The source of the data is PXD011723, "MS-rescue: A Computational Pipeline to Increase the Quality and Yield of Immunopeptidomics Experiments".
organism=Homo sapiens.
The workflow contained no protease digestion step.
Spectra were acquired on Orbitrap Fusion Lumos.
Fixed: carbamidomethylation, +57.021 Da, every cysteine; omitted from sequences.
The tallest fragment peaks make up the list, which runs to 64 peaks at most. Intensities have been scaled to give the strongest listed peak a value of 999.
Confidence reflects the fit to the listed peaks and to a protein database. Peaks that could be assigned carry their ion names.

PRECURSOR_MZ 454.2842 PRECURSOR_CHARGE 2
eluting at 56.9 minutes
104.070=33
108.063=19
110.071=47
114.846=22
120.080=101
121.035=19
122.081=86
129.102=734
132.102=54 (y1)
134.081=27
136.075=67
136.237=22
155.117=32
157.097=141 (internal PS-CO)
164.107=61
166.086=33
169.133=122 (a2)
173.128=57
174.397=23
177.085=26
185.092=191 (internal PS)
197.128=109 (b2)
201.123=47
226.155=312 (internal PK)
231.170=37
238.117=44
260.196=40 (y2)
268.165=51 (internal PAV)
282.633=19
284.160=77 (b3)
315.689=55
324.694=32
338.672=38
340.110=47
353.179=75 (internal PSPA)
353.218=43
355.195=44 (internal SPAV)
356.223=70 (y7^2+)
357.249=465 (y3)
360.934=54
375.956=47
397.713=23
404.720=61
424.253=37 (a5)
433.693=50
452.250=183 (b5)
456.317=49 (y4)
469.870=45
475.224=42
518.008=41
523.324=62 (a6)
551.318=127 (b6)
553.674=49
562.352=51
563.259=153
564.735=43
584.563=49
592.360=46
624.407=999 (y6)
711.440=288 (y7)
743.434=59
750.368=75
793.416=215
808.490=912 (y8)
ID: VPSPAVPKL (99%)
Molecular formula: C43H74N10O11 | Intensity explained: 61% | Backbone bonds with an ion: 7 of 8 | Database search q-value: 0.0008 | Residues whose order the peaks leave open: P4-A5